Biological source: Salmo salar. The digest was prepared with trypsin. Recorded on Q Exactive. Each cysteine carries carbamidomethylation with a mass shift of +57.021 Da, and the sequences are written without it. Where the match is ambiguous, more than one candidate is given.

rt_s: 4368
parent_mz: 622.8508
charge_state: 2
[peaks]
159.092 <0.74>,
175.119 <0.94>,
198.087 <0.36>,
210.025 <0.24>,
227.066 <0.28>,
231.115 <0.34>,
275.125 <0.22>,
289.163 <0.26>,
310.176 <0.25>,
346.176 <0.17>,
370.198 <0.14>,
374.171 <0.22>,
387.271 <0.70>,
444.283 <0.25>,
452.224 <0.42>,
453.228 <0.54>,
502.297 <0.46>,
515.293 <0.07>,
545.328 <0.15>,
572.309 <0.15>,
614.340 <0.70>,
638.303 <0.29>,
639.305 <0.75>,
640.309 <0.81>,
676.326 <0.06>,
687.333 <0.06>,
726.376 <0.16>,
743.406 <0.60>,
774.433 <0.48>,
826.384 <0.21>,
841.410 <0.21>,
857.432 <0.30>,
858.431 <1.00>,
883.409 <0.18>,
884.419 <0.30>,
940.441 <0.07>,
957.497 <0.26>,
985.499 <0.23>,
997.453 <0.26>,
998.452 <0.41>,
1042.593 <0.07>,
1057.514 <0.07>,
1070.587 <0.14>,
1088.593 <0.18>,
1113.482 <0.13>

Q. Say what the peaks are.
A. 175.119 y1 +R, 387.271 y3 +VL, 502.297 y4 +D, 1088.593 y10, 515.293 b5, 743.406 b7 +LD, 858.431 b8 +D, 957.497 b9 +V, 1070.587 b10 +L, 726.376 b7-NH3, 841.410 b8-NH3, 1042.593 a10, 614.340 p-NH3 2+

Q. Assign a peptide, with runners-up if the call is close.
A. RSASILDDVLR
Estimated probability: 99%

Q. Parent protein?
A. Fibrinogen gamma chain (fgg, A0A1S3RF10), residues 104 to 114.